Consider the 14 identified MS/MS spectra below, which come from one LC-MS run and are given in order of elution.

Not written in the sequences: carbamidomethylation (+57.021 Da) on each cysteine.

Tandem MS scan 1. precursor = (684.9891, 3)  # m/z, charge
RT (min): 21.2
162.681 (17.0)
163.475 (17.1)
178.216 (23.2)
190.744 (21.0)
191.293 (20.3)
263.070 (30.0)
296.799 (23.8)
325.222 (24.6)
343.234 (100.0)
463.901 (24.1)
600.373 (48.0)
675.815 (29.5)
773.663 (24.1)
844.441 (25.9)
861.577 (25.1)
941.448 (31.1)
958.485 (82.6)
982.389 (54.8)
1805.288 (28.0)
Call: M[Oxidation]DQNGKYELNEDEKPVK (good)
Monoisotopic mass: 2051.9470 Da
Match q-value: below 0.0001
Protein's organism: Flavobacterium johnsoniae
Peak assignments: {"b2": 263.070, "y3-H2O": 325.222, "y3": 343.234, "y5": 600.373, "y7": 844.441, "y8": 958.485, "b8": 982.389}

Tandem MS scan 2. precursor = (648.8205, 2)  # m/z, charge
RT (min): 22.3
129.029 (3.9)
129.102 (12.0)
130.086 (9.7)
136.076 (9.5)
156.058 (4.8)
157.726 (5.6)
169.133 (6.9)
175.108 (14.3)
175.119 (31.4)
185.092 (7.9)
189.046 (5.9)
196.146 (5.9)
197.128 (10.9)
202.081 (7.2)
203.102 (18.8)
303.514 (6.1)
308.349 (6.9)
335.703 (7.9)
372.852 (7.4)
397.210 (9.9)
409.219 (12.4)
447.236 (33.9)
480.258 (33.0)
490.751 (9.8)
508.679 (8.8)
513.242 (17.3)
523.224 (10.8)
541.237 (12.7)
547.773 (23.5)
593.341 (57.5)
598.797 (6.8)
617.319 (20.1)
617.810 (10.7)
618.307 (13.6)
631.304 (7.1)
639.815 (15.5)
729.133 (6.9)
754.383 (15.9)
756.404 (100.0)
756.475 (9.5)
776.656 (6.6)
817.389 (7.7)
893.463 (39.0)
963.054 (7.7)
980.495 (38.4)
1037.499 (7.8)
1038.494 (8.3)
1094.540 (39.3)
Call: TTNSHYLAAYR (firm)
Monoisotopic mass: 1295.6258 Da
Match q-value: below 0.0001
Protein's organism: Flavobacterium johnsoniae
Peak assignments: {"Y immonium": 136.076, "a2": 175.108, "y1": 175.119, "b2-H2O": 185.092, "int. NS": 202.081, "b2": 203.102, "y3": 409.219, "y7++": 447.236, "y4": 480.258, "y8++": 490.751, "a5": 513.242, "b5-H2O": 523.224, "b5": 541.237, "y9++": 547.773, "y5": 593.341, "p-H2O++": 639.815, "y6": 756.404, "b7": 817.389, "y7": 893.463, "y8": 980.495, "y9": 1094.540}

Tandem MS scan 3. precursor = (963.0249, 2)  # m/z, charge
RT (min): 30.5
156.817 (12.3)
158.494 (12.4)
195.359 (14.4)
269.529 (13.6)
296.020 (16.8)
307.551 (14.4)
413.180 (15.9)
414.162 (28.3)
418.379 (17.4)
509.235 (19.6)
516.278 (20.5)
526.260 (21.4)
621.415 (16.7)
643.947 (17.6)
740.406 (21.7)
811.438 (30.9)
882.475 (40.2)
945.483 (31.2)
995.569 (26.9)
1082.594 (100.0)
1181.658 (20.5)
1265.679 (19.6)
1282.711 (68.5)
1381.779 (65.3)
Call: TASNGIVTVSLAAGNHTIAK (good)
Monoisotopic mass: 1924.0378 Da
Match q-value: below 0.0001
Protein's organism: Flavobacterium johnsoniae
Peak assignments: {"b5-H2O": 413.180, "b5-NH3": 414.162, "b6-H2O": 526.260, "y7": 740.406, "y8": 811.438, "y9": 882.475, "y10": 995.569, "y11": 1082.594, "y12": 1181.658, "y13-NH3": 1265.679, "y13": 1282.711, "y14": 1381.779}

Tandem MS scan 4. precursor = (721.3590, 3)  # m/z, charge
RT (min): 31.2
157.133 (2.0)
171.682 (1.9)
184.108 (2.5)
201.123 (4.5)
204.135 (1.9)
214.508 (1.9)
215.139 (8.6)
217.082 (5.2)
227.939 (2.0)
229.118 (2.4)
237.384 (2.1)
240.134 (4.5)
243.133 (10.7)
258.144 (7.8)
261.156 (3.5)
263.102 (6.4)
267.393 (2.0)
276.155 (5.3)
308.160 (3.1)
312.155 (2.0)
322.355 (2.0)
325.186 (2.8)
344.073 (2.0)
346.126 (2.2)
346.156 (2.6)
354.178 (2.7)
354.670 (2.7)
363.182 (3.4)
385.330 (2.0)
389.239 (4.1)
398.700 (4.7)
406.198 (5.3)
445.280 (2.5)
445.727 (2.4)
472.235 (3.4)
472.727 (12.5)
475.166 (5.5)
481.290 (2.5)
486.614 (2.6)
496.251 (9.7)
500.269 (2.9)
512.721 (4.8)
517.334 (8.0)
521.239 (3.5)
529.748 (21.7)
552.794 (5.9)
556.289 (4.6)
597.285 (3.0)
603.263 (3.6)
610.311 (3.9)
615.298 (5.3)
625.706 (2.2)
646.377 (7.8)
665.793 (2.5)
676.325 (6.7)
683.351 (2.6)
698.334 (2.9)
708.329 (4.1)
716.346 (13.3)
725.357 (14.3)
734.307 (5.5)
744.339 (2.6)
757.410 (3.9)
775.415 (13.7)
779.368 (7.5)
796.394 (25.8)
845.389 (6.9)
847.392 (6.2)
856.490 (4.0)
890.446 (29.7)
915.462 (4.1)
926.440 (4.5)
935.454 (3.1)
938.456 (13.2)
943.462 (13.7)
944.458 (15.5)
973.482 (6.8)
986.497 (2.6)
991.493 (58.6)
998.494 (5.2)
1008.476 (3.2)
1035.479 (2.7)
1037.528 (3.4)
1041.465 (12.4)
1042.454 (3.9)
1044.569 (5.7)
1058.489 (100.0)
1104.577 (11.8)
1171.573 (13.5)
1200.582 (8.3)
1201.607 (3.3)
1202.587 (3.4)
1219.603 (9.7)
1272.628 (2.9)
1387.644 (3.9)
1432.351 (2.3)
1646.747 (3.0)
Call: NPLREDAFDITDEEKIEK (firm)
Monoisotopic mass: 2161.0539 Da
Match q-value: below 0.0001
Protein's organism: Flavobacterium johnsoniae
Peak assignments: {"a2": 184.108, "int. DI-CO": 201.123, "int. IT": 215.139, "int. TD": 217.082, "int. DI": 229.118, "y2-H2O": 258.144, "int. FD": 263.102, "y2": 276.155, "b3-NH3": 308.160, "b3": 325.186, "int. TDE": 346.126, "b6-H2O++": 354.178, "b6-NH3++": 354.670, "b6++": 363.182, "y3": 389.239, "b7++": 398.700, "y7++": 445.727, "b8++": 472.235, "int. TDEE": 475.166, "b4": 481.290, "y8++": 496.251, "int. EEKI": 500.269, "y4": 517.334, "b9-NH3++": 521.239, "b9++": 529.748, "y9++": 552.794, "y10++": 610.311, "y5": 646.377, "b6-NH3": 708.329, "b6": 725.357, "y6-H2O": 757.410, "y6": 775.415, "b7-NH3": 779.368, "b7": 796.394, "y7": 890.446, "a8": 915.462, "b8-NH3": 926.440, "b16-NH3++": 935.454, "b8": 943.462, "b8 M+1": 944.458, "y8-H2O": 973.482, "y8": 991.493, "b17++": 1008.476, "b9-NH3": 1041.465, "b9": 1058.489, "y9": 1104.577, "b10": 1171.573, "y10-NH3": 1202.587, "y10": 1219.603, "b11": 1272.628, "b12": 1387.644}
Looks chimeric with: LEYVYVNDNVSK, 2+, precursor 721.86. Ions: b2 243.133, b3 406.198, y6 676.325, y8 938.456, y9 1037.528, y10 1200.582

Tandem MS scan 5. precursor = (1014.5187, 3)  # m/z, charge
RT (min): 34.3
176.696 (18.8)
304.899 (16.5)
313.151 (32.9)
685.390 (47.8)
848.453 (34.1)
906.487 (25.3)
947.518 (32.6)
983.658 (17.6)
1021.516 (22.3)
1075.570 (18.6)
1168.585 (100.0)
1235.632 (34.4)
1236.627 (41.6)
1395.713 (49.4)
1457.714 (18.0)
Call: KTDQLVYVSSNPSQVNIFDSNTESLKK (good)
Monoisotopic mass: 3040.5353 Da
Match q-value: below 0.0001
Protein's organism: Flavobacterium johnsoniae
Peak assignments: {"int. PSQ": 313.151, "b6": 685.390, "b7": 848.453, "y8": 906.487, "b8": 947.518, "y9": 1021.516, "y10": 1168.585, "b11": 1235.632, "b11 M+1": 1236.627, "y12": 1395.713}

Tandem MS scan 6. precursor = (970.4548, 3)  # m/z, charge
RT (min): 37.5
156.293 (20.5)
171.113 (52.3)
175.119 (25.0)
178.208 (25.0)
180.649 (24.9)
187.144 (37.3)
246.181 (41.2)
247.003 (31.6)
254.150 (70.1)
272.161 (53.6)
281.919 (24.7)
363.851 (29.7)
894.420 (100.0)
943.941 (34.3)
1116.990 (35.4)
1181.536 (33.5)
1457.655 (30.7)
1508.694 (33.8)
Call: GITLYEFSNVNYNGADKEPDSDYAVK (good)
Monoisotopic mass: 2908.3403 Da
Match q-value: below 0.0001
Protein's organism: Flavobacterium johnsoniae
Peak assignments: {"b2": 171.113, "y2": 246.181, "b3-H2O": 254.150, "b3": 272.161, "y8": 894.420, "b17++": 943.941, "y20++": 1116.990, "y21++": 1181.536, "y14": 1508.694}

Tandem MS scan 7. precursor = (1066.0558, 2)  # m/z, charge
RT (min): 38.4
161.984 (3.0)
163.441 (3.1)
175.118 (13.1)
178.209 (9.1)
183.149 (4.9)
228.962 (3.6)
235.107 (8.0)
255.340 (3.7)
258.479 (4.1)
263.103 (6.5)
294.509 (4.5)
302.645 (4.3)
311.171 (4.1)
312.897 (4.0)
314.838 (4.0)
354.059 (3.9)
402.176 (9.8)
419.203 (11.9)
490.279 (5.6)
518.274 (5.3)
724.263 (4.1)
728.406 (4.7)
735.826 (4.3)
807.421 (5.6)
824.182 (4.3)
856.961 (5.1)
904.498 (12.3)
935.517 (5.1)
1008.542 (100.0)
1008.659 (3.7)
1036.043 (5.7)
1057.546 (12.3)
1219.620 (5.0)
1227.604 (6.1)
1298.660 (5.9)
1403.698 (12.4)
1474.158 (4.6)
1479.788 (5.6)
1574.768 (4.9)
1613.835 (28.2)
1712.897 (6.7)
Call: DFRVPIGQGQEAFQAAQLR (good)
Monoisotopic mass: 2130.0970 Da
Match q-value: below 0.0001
Protein's organism: Flavobacterium johnsoniae
Peak assignments: {"y1": 175.118, "a2": 235.107, "b2": 263.103, "b3-NH3": 402.176, "b3": 419.203, "a4": 490.279, "b4": 518.274, "b6": 728.406, "y15++": 807.421, "y16++": 856.961, "y8": 904.498, "y18++": 1008.542, "p-NH3++": 1057.546, "b11": 1227.604, "b12": 1298.660, "y13": 1403.698, "y15": 1613.835, "y16": 1712.897}

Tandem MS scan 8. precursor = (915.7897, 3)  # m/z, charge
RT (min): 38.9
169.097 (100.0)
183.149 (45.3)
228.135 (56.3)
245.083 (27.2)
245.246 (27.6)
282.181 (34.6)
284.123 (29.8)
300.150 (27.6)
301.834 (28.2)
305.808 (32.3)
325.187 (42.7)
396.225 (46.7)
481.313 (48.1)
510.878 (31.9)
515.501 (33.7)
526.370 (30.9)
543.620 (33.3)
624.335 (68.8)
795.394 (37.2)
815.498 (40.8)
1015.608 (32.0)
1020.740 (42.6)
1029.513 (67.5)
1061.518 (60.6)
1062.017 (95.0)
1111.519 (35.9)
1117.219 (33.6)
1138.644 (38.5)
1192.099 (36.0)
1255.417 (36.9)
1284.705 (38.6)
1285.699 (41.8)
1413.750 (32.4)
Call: APLNLDPAM[Oxidation]TEYEFANHIQELGKK (good)
Monoisotopic mass: 2744.3480 Da
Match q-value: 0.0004
Protein's organism: Flavobacterium johnsoniae
Peak assignments: {"b2": 169.097, "b3": 282.181, "int. DPA": 284.123, "int. PLN": 325.187, "b4": 396.225, "b6": 624.335, "y7": 815.498, "y18-CH4SO++": 1029.513, "y18++": 1061.518, "y18++ M+1": 1062.017, "y11": 1284.705, "y11 M+1": 1285.699, "y12": 1413.750}

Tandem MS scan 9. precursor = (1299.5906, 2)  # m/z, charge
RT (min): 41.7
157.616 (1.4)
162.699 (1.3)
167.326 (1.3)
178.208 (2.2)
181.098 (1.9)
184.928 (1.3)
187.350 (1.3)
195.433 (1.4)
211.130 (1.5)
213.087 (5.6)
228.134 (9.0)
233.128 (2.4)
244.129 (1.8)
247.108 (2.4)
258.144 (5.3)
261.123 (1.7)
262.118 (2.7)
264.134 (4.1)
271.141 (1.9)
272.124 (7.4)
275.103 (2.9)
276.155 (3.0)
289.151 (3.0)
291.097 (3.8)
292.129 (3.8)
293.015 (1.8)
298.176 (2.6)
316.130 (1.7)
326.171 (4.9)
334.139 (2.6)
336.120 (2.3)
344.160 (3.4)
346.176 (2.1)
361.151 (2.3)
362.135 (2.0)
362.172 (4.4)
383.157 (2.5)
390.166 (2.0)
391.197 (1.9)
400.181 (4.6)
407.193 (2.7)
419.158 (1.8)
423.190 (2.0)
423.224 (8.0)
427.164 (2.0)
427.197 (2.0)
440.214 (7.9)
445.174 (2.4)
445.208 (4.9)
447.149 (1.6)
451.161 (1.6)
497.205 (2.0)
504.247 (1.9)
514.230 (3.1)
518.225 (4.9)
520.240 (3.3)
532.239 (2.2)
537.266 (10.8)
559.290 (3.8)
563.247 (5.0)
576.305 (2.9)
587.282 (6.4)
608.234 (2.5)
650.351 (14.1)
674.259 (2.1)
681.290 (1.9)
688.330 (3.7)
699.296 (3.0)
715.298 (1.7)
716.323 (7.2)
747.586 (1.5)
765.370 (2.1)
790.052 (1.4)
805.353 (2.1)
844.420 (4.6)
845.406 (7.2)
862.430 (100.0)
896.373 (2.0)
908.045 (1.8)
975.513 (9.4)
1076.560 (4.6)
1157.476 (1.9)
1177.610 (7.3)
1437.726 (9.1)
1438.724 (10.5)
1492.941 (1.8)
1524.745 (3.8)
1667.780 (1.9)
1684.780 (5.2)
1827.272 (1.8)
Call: GDVQYSTYCSPYTTIPDINFEK (firm)
Monoisotopic mass: 2597.1632 Da
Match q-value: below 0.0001
Protein's organism: Flavobacterium johnsoniae
Peak assignments: {"int. PD": 213.087, "int. VQ": 228.134, "int. PY-CO": 233.128, "a3": 244.129, "y2-H2O": 258.144, "int. PY": 261.123, "int. NF": 262.118, "int. QY-CO": 264.134, "b3": 272.124, "y2": 276.155, "int. QY": 292.129, "int. IPD": 326.171, "int. PYT-H2O": 344.160, "int. PYT": 362.172, "b4-NH3": 383.157, "int. VQY": 391.197, "b4": 400.181, "y3": 423.224, "int. PDIN": 440.214, "int. INFE": 504.247, "y4-NH3": 520.240, "y4": 537.266, "b5": 563.247, "int. PYTTI": 576.305, "int. PDINF": 587.282, "y5": 650.351, "int. PDINFE": 716.323, "y6": 765.370, "y7-H2O": 844.420, "y7-NH3": 845.406, "y7": 862.430, "b8-H2O": 896.373, "y8": 975.513, "y9": 1076.560, "y10": 1177.610, "y12": 1437.726, "y12 M+1": 1438.724, "y13": 1524.745, "y14": 1684.780}

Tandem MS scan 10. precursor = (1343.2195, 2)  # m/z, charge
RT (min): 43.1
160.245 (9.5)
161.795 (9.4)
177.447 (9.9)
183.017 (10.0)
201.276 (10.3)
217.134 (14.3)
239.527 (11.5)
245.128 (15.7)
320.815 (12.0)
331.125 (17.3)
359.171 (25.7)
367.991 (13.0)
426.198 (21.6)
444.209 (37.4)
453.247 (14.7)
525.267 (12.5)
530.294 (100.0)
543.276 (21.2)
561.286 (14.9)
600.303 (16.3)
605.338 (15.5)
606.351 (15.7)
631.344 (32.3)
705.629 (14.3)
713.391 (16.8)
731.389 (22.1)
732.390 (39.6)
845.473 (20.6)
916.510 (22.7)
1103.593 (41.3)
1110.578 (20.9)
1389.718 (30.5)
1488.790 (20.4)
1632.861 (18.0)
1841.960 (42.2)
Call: SSSSIVIGLPANAVSGSELAITTPGGTAK (good)
Monoisotopic mass: 2684.4232 Da
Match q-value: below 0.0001
Protein's organism: Flavobacterium johnsoniae
Peak assignments: {"b4-H2O": 331.125, "b5-H2O": 444.209, "int. PANAV": 453.247, "y6": 530.294, "b6-H2O": 543.276, "b6": 561.286, "y7": 631.344, "b8": 731.389, "y8": 732.390, "y9": 845.473, "y10": 916.510, "y15": 1389.718, "y16": 1488.790, "y20": 1841.960}

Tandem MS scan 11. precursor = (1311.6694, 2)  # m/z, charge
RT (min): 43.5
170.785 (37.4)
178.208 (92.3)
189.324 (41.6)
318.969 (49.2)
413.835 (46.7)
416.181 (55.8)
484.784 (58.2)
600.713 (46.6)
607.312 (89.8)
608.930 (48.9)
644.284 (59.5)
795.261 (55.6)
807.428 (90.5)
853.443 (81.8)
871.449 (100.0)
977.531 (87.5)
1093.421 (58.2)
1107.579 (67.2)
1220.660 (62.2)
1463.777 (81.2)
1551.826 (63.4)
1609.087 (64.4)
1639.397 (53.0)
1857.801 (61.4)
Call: ANETLDKVSNSPFLEGISITEMVK (good)
Monoisotopic mass: 2621.3258 Da
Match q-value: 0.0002
Protein's organism: Flavobacterium johnsoniae
Peak assignments: {"b4": 416.181, "y5": 607.312, "b6": 644.284, "y7": 807.428, "b8-H2O": 853.443, "b8": 871.449, "y9": 977.531, "y13": 1463.777}

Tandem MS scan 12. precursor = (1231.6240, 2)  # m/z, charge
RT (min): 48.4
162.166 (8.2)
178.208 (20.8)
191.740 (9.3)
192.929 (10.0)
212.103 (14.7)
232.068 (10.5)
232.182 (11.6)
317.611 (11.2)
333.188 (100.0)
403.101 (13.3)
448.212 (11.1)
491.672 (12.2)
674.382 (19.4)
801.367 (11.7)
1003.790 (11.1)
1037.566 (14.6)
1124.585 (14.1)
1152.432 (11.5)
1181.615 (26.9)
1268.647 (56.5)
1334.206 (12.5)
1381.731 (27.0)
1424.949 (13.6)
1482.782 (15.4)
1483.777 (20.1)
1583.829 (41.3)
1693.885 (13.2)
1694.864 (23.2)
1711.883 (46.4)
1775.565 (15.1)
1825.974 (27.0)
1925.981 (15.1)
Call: YSGTQTIQTTLSGSSYILLDGTR (firm)
Monoisotopic mass: 2461.2336 Da
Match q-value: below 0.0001
Protein's organism: Flavobacterium johnsoniae
Peak assignments: {"y3": 333.188, "y4": 448.212, "y6": 674.382, "y9": 1037.566, "y10": 1124.585, "y11": 1181.615, "y12": 1268.647, "y13": 1381.731, "y14": 1482.782, "y14 M+1": 1483.777, "y15": 1583.829, "y16-H2O": 1693.885, "y16-NH3": 1694.864, "y16": 1711.883}

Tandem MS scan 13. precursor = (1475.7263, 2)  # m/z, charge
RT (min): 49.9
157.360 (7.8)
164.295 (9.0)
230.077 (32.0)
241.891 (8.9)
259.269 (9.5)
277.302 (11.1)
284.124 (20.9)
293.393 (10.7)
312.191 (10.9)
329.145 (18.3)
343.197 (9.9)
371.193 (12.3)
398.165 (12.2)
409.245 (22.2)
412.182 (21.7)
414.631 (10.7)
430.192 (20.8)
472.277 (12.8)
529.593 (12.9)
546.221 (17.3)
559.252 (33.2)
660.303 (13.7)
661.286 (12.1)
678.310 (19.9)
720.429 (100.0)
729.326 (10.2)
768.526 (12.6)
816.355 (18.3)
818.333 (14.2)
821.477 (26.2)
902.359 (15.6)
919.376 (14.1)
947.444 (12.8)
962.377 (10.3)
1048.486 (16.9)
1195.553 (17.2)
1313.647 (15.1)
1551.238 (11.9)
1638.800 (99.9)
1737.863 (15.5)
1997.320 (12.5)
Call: DNVTFTSSLTFVPADFDSNATPTIYVK (good)
Monoisotopic mass: 2949.4284 Da
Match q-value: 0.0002
Protein's organism: Flavobacterium johnsoniae
Peak assignments: {"b2": 230.077, "int. PAD": 284.124, "int. PTI": 312.191, "b3": 329.145, "int. ATPT": 371.193, "y3": 409.245, "b4-H2O": 412.182, "b4": 430.192, "int. PADFD": 546.221, "b5-H2O": 559.252, "b6-H2O": 660.303, "b6-NH3": 661.286, "b6": 678.310, "y6": 720.429, "y7": 821.477, "b9-H2O": 947.444, "b10-H2O": 1048.486, "b11-H2O": 1195.553, "y15": 1638.800, "y16": 1737.863}

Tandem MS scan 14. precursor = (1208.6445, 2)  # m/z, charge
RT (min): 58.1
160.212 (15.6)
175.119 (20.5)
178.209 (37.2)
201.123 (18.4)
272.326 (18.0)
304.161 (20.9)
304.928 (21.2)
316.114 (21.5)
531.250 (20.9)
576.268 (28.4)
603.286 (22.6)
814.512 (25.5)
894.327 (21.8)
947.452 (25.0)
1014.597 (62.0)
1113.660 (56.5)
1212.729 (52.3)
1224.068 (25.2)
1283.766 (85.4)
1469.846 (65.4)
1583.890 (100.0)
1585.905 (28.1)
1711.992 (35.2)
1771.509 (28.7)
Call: FAEDLEKNWAVVAEAIQTILR (firm)
Monoisotopic mass: 2415.2798 Da
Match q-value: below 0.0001
Protein's organism: Flavobacterium johnsoniae
Peak assignments: {"y1": 175.119, "int. AED": 316.114, "b5": 576.268, "y7": 814.512, "b8": 947.452, "y9": 1014.597, "y10": 1113.660, "y11": 1212.729, "y12": 1283.766, "y13": 1469.846, "y14": 1583.890, "y15": 1711.992}

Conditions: The sample was taken from Flavobacterium johnsoniae UW101. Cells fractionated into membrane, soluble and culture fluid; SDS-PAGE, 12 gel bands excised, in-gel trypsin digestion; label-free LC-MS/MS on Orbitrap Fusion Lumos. Conditions of this sample: strain: UW101; extract: SDS-PAGE gel bands, trypsin digest. The enzyme used for digestion was trypsin. The data come from Orbitrap Fusion Lumos.